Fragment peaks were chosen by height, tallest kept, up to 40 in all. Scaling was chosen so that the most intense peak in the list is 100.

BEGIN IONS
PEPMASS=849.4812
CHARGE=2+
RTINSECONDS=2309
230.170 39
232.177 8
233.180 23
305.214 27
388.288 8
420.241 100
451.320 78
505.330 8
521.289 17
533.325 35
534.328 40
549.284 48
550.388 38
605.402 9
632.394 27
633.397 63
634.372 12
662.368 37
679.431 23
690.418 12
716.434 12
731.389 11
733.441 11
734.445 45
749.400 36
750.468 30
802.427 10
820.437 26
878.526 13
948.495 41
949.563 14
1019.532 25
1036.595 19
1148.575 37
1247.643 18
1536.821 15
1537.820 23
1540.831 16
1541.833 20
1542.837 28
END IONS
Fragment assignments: 451.320 is y1; 550.388 is y2; 679.431 is y3; 750.468 is y4; 878.526 is y5; 949.563 is y6; 1036.595 is y7; 420.241 is b1; 549.284 is b2; 662.368 is b3; 749.400 is b4; 820.437 is b5; 948.495 is b6; 1019.532 is b7; 1148.575 is b8; 1247.643 is b9; 733.441 is y4-NH3; 731.389 is b4-H2O; 802.427 is b5-H2O; 521.289 is a2; 634.372 is a3; 305.214 is intact tag
Possible sequences:
  (tmtpro)-DELSAQAEVK(tmtpro) [99%]
Formula: C61[13C]14H126N14[15N]4O25
Monoisotopic mass: 1696.9493 Da
Share of listed intensity explained: 61%
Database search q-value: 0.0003
Source protein: Spectrin beta chain, non-erythrocytic 2 (Sptbn2, Q9QWN8)
Residues: 1619-1628
Residues the ladder does not order: none

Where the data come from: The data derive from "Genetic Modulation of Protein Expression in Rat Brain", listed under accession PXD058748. The sample comes from Rattus norvegicus. Sample details: material: whole brain. The peptides result from digestion with trypsin. Spectra were recorded on Orbitrap Fusion using HCD fragmentation.